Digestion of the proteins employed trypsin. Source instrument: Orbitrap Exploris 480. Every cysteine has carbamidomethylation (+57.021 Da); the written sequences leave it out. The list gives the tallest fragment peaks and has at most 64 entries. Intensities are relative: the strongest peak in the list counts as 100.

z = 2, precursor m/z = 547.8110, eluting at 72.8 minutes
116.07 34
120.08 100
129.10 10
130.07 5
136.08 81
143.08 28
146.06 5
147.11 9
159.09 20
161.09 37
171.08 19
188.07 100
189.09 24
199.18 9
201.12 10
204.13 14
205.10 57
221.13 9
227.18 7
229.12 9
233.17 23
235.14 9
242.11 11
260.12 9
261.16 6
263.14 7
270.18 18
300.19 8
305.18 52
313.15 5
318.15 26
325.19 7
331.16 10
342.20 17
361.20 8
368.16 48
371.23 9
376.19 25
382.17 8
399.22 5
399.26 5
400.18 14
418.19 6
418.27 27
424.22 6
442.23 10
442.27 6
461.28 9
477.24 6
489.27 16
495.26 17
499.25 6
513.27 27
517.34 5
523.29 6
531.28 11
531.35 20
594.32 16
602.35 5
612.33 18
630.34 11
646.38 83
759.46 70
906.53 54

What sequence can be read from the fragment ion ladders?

A precursor at m/z 547.8110 with charge 2+ means a neutral mass of 1093.607 Da.

y ladder, read from the C-terminal end, beginning with water plus a proton (19.018):
y1 147.11: +128.09 = K
y2 204.13: +57.02 = G
y3 305.18: +101.05 = T
y4 418.27: +113.09 = L/I
y5 531.35: +113.08 = L/I
y6 646.38: +115.03 = D
y7 759.46: +113.08 = L/I
y8 906.53: +147.07 = F
Last y ion to MH+: 188.08 = a gap that could be S + T

Sequence with mass gaps: <gap 188.08>FLDLLTGK. Read L as L or I.

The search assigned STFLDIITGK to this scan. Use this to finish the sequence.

188.08: ST, 188.080 by calculation
Total: 1093.602 Da calculated, 1093.607 Da from the precursor.

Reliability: 0.99
Interpreted peaks: Imm-F 120.08 | y6 646.38 | y7 759.46 | y8 906.53 | y3 305.18 | a2 161.09 | y4 418.27 | b3-H2O 318.15 | int. FLD 376.19 | b2 189.09 | int. FL-CO 233.17 | y5 531.35 | b2-H2O 171.08 | int. LDI 342.20 | int. FLDI 489.27 | y2 204.13 | y1-H2O 129.10 | int. LD-CO 201.12 | y1 147.11 | int. LD 229.12 | int. II-CO 199.18 | y7-H2O++ 371.23 | int. II 227.18 | int. FL 261.16